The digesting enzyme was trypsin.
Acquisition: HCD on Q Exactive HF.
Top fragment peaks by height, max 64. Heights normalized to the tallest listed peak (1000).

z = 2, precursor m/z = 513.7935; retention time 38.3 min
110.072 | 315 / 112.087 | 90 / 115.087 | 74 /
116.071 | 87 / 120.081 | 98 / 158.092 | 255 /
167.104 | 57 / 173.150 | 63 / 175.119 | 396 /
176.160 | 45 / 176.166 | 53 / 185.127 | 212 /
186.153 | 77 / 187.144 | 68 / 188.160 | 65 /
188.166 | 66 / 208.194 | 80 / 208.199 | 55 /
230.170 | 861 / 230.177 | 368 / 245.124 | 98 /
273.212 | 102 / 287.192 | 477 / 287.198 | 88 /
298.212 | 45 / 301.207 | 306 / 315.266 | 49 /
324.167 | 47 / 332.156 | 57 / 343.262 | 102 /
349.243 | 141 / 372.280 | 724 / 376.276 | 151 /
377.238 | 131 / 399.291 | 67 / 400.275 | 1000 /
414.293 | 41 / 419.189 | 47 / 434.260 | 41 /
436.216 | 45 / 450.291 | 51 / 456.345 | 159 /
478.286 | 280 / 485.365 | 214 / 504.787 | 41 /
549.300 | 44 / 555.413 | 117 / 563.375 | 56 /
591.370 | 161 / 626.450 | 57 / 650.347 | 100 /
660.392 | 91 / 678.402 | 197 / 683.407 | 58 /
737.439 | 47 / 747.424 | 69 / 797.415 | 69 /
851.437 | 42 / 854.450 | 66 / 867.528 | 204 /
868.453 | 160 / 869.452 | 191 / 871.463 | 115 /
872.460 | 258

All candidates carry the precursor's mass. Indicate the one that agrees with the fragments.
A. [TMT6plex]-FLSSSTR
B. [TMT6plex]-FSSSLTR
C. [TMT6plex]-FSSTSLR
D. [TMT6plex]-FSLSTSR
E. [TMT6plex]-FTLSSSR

Best fit: E
How many b and y ions does each candidate match? 3 for A, 3 for B, 3 for C, 3 for D and 8 for E.

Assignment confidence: 0.99
Peaks accounted for:
112.09 Imm-R-NH3
120.08 Imm-F
158.09 y1-NH3
175.12 y1
230.17 cleaved tag
245.12 y2-NH3
332.16 y3-NH3
349.24 a1
377.24 b1
419.19 y4-NH3
436.22 y4
450.29 a2
478.29 b2
504.79 parent-H2O++
549.30 y5
563.38 a3
591.37 b3
650.35 y6
660.39 b4-H2O
678.40 b4
747.42 b5-H2O